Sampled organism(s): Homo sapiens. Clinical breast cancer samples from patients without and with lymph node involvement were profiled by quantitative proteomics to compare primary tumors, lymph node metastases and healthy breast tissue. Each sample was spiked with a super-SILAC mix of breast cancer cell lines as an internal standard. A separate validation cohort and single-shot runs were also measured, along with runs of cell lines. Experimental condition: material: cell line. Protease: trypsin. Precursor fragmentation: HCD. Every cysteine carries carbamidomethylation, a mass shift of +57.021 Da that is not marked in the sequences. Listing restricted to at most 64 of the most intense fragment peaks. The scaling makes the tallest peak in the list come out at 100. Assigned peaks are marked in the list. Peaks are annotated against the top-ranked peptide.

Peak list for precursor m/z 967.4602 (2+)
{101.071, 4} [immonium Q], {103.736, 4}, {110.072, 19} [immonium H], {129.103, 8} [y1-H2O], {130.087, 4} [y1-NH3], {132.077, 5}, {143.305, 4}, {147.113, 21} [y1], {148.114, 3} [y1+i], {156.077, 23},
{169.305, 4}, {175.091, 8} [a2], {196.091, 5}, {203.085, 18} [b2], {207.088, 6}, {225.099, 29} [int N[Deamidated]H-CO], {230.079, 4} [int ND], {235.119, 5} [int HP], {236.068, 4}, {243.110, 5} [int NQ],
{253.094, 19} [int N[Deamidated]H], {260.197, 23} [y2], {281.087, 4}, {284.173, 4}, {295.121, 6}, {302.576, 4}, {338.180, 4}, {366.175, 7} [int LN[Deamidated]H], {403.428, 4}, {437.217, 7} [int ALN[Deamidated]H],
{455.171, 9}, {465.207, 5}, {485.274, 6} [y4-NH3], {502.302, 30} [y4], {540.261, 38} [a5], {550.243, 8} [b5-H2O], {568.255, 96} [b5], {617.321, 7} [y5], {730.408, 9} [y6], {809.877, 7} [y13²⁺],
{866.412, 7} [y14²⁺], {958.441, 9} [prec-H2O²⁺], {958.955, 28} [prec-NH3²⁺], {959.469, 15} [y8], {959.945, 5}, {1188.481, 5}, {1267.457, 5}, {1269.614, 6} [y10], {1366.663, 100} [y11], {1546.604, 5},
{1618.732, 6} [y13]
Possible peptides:
1. MALN[Deamidated]HPYFNDLDNQIK (99%)
Mods: deamidation on N4
Formula: C86H128N22O27S
Monoisotopic mass: 1932.9040 Da
Precursor mass error: +1.0 ppm
Explained intensity: 83%
Bond coverage: 10 of 15
Species: Homo sapiens
Observed mass: 1932.906 Da
Residues whose order the peaks leave open: M1-A2, N4-H5, Y7-F8, N9-D10, N13-Q14